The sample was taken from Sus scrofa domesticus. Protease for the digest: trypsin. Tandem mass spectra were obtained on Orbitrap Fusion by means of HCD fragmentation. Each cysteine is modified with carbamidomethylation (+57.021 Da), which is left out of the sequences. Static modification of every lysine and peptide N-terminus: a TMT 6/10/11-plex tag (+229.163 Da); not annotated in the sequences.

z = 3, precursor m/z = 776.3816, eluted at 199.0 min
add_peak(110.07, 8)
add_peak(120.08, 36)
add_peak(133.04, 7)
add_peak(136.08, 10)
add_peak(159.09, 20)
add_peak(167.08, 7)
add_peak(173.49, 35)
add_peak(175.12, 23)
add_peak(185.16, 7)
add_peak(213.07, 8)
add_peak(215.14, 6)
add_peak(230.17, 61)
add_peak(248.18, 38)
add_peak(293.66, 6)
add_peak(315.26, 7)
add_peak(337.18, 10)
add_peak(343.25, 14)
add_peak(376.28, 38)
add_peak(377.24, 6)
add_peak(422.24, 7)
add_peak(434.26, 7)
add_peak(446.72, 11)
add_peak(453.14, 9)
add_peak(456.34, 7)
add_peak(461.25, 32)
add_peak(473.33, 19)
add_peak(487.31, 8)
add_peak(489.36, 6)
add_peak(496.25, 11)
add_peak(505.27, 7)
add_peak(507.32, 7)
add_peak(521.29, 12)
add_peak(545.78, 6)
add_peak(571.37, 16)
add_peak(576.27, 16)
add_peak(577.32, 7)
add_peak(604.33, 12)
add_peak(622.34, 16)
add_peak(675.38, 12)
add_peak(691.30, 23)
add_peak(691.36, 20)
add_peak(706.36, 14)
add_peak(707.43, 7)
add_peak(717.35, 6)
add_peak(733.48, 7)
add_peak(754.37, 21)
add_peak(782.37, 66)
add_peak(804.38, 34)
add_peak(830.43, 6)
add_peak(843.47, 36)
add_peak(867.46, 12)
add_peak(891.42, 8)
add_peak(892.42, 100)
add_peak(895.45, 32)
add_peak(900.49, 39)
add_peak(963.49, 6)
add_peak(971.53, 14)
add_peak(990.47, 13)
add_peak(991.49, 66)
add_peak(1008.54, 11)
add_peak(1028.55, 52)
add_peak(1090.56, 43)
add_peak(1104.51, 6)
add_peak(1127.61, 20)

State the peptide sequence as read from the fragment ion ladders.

For precursor m/z 776.3816 and charge 3+: neutral mass 2326.123 Da.

y series, C-terminal residue first, counted from water plus a proton (19.018):
y1 175.12: +156.10 = R
y 461.25: +286.13 = an unassigned stretch
y 576.27: +115.02 = D
y 691.30: +115.03 = D
y 804.38: +113.08 = L/I
y 990.47: +186.09 = W
y 1104.51: +114.04 = N
Remaining mass between the last y ion and MH+: 1222.62 = an unassigned stretch

b-ion series, N-terminus onward, starting at 1.007 (a proton):
b2 434.26: +433.25 = a gap that may be F + G, after taking off the terminal +229.16 (this step gives no order)
b3 521.29: +87.03 = S
b4 622.34: +101.05 = T
b5 782.37: +160.03 = C(+57.02)
b6 895.45: +113.08 = L/I
b7 1008.54: +113.09 = L/I

Given the precursor mass, the b ion at 1008.54 and the y ion at 1104.51 break bonds that are 215.09 apart: a gap that may be N + T, or Q + S (this step gives no order)

These singly charged ions give only part of the sequence: {433.25}STCLL{215.09}NWLDD{286.13}R. L is written for L/I.

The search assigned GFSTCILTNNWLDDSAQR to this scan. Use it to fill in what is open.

[TMT6plex]-GF weighs 433.253, for the gap of 433.25.
TN weighs 215.091, for the gap of 215.09.
SAQ weighs 286.128, for the gap of 286.13.
Whole peptide: calculated 2326.121 Da, measured 2326.123.

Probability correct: 99%
Marked peaks:
| m/z | ion |
|---|---|
| 120.08 | imm(F) |
| 133.04 | imm(C(cam)) |
| 159.09 | imm(W) |
| 175.12 | y(1) |
| 230.17 | whole tag |
| 434.26 | b(2) |
| 461.25 | y(4) |
| 521.29 | b(3) |
| 576.27 | y(5) |
| 604.33 | b(4)-H2O |
| 622.34 | b(4) |
| 691.30 | y(6) |
| 754.37 | a(5) |
| 782.37 | b(5) |
| 804.38 | y(7) |
| 867.46 | a(6) |
| 895.45 | b(6) |
| 990.47 | y(8) |
| 1008.54 | b(7) |
| 1104.51 | y(9) |